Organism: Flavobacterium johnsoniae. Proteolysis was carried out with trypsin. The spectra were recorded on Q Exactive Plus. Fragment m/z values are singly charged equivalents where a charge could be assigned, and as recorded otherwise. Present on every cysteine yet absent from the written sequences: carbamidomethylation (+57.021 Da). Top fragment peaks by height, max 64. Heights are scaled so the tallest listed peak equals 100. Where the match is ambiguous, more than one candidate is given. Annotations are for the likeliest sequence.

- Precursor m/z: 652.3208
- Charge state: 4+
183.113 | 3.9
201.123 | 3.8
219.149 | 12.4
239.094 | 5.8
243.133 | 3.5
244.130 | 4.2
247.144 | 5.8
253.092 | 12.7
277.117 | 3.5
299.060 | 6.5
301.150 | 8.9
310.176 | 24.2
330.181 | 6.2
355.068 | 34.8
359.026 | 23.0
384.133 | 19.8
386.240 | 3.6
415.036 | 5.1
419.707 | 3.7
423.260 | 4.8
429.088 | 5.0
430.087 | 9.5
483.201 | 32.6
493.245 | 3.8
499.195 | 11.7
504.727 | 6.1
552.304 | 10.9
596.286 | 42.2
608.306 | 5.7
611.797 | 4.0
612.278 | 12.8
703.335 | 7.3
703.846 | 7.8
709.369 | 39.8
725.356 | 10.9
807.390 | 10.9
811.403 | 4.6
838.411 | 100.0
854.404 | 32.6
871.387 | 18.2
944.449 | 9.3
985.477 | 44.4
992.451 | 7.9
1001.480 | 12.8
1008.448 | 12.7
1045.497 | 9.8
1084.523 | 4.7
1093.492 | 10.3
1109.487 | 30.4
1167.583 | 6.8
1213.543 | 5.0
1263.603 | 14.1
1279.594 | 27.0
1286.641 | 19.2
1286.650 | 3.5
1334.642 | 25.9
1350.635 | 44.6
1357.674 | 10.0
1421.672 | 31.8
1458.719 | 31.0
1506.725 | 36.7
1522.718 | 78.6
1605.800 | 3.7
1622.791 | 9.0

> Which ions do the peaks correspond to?
- y2, 310.176
- y3, 423.260
- y4, 552.304
- y7, 871.387
- y8, 1008.448
- y8^2, 504.727
- y9, 1109.487
- y10^2, 611.797
- y11, 1279.594
- y12, 1350.635
- y13, 1421.672
- y14, 1522.718
- y15^2, 811.403
- b2, 253.092
- b3, 384.133
- b4, 483.201
- b5, 596.286
- b6, 709.369
- b7, 838.411
- b7^2, 419.707
- b8, 985.477
- b8^2, 493.245
- y7-64, 807.390
- y8-64, 944.449
- y9-64, 1045.497
- y12-64, 1286.641
- y13-64, 1357.674
- y14-64, 1458.719
- b10-18, 1167.583
- internal VT-18, 183.113
- internal VT, 201.123
- internal FV-28, 219.149
- internal LE, 243.133
- internal TAA, 244.130
- internal FV, 247.144
- internal EF, 277.117
- internal TAAG, 301.150

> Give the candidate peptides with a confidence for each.
DHMVLLEFVTAAGITHGM(ox)DELYK, 0.99

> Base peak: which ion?
Ion: b7. m/z: 838.411. Corresponds to the first 7 residues (DHMVLLE), charge 1+.

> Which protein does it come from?
Green fluorescent protein (GFP, P42212, Aequorea victoria), residues 216 to 238.

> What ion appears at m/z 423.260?
The peak at m/z 423.260 is y3: the last 3 residues (LYK), charge 1+.

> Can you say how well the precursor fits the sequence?
Theoretical m/z 652.3212; mass error -0.6 ppm.